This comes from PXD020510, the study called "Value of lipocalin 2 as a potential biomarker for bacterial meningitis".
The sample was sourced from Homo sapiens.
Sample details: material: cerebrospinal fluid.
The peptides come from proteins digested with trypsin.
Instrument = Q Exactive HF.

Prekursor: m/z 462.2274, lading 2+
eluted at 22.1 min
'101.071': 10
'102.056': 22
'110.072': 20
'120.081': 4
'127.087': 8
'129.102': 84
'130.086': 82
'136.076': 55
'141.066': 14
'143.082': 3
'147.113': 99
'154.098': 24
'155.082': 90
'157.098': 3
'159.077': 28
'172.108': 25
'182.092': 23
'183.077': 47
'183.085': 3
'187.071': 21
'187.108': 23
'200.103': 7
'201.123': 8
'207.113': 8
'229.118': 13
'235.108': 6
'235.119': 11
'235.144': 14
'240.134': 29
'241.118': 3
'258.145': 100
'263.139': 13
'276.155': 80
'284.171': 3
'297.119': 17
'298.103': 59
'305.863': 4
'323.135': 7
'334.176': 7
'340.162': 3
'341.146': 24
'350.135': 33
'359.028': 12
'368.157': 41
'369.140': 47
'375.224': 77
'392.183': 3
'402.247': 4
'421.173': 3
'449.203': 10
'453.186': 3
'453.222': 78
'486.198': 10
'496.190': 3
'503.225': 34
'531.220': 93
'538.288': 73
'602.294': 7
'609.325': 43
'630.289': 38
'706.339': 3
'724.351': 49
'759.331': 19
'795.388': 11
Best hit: QADAYVEK
Assignment confidence: 0.99
Formula: C40H62N10O15
Theoretical neutral mass: 922.4396 Da
Cleavages seen: 7 of 7
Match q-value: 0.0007
Protein: Secretogranin-3 (SCG3, Q8WXD2)
Measured neutral mass: 922.440 Da
Peak identities: 101.07 (a1) | 102.06 (Imm-E) | 129.10 (y1-18) | 130.09 (y1-17) | 136.08 (Imm-Y) | 147.11 (y1) | 159.08 (internal AD-28) | 172.11 (a2) | 182.09 (b2-18) | 183.08 (b2-17) | 187.07 (internal AD) | 200.10 (b2) | 201.12 (internal VE-28) | 207.11 (internal AY-28) | 229.12 (internal VE) | 235.11 (internal AY) | 235.14 (internal YV-28) | 258.15 (y2-18) | 263.14 (internal YV) | 276.16 (y2) | 297.12 (b3-18) | 298.10 (b3-17) | 334.18 (internal AYV) | 350.14 (internal DAY) | 368.16 (b4-18) | 369.14 (b4-17) | 375.22 (y3) | 392.18 (internal YVE) | 421.17 (internal ADAY) | 449.20 (internal DAYV) | 453.22 (prec-18^2+) | 531.22 (b5-18) | 538.29 (y4) | 609.33 (y5) | 630.29 (b6-18) | 706.34 (y6-18) | 724.35 (y6) | 759.33 (b7-18) | 795.39 (y7)